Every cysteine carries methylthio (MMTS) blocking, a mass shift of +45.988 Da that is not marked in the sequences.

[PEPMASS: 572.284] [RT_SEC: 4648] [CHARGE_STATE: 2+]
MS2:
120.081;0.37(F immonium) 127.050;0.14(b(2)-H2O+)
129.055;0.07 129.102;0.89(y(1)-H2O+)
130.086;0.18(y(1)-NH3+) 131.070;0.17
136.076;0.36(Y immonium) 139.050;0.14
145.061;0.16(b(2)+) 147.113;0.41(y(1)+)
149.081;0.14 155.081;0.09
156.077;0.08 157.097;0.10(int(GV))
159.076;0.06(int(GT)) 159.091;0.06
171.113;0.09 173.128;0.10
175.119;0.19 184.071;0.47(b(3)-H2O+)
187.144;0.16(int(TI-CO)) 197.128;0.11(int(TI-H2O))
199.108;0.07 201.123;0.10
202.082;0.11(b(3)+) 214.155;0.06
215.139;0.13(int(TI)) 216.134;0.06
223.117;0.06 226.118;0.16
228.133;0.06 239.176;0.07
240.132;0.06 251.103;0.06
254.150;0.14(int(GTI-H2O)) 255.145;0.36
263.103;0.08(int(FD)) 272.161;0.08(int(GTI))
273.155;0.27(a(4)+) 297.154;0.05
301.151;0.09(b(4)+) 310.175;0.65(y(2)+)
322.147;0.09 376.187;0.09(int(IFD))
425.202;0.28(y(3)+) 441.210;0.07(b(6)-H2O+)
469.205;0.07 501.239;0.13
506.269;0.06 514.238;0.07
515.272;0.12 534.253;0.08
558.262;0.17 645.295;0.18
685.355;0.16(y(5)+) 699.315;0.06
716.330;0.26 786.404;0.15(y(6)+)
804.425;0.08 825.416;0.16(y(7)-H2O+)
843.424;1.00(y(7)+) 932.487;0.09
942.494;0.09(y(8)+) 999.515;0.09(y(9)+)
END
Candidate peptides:
* GSGVGTIFDYK | 0.99
PTMs: none; Chemical formula: C52H78N12O17; Explained intensity: 65%; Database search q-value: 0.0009; Source protein: Uncharacterized protein (AXG93_4079s1300, A0A176VT94); Organism: Marchantia polymorpha; Residues the ladder does not order: G1-S2, I7-F8

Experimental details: The sample under study is from Marchantia polymorpha. The peptides result from digestion with trypsin. The spectra come from Orbitrap Exploris 480, and fragmentation was by HCD.